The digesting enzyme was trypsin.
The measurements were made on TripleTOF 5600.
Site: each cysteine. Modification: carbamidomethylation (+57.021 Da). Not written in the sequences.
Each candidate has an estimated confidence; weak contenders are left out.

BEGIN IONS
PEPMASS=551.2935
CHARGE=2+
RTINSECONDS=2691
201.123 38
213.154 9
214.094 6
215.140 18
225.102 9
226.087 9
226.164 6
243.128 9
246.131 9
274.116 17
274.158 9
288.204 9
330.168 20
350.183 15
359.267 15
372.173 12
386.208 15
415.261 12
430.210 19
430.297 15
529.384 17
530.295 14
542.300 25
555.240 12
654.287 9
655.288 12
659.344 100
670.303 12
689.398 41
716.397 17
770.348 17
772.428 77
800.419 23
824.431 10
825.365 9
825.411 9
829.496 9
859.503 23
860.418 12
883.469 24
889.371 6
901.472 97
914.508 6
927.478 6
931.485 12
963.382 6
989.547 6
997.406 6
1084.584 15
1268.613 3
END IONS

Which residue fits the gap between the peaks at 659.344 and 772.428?
Difference 113.084, in line with leucine or isoleucine (L/I) (residue mass 113.084).

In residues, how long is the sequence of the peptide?
10 residues.

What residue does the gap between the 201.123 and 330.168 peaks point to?
The spacing comes out at 129.045. That corresponds to glutamate (E), residue mass 129.043.

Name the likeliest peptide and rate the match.
SLEIENAGLR (confidence 0.90)

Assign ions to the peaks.
mz,ion
288.204,y2
530.295,y5
659.344,y6
772.428,y7
901.472,y8
201.123,b2
330.168,b3
927.478,b9
883.469,y8-H2O
542.300,p-H2O++
372.173,EIE internal

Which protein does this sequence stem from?
Lamin A/C (LOC110487461, A0A8C7LHM6), residues 51 to 60; the same sequence is also encoded elsewhere (other genes: 3).

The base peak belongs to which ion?
m/z 659.344 is y6: the last 6 residues (ENAGLR), charge 1+.